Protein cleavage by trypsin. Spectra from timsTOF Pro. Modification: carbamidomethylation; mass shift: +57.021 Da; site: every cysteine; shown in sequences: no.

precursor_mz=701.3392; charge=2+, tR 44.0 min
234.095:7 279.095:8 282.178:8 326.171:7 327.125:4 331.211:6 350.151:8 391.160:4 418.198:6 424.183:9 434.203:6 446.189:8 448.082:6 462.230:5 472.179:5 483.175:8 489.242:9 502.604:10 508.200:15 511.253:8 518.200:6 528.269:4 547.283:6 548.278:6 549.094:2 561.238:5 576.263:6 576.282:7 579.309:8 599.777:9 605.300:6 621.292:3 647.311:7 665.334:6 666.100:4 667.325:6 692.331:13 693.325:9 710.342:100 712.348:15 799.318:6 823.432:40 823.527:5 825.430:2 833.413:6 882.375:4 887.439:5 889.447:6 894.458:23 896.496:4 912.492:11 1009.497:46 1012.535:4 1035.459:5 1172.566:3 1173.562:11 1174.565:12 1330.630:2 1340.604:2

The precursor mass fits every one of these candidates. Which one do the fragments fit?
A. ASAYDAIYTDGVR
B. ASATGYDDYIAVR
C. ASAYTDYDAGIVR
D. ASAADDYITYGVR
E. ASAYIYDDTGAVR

Result: A, ASAYDAIYTDGVR. Matching the b and y ions to the spectrum gives 10 for A, 2 for B, 3 for C, 3 for D and 3 for E.

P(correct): 0.99
Identified fragments: {"y6": 710.342, "y9": 1009.497, "y7": 823.432, "y8": 894.458, "b5": 508.200, "b7": 692.331, "y6-NH3": 693.325, "y5": 547.283, "y3": 331.211, "b6-H2O": 561.238, "y10": 1172.566, "y12": 1330.630}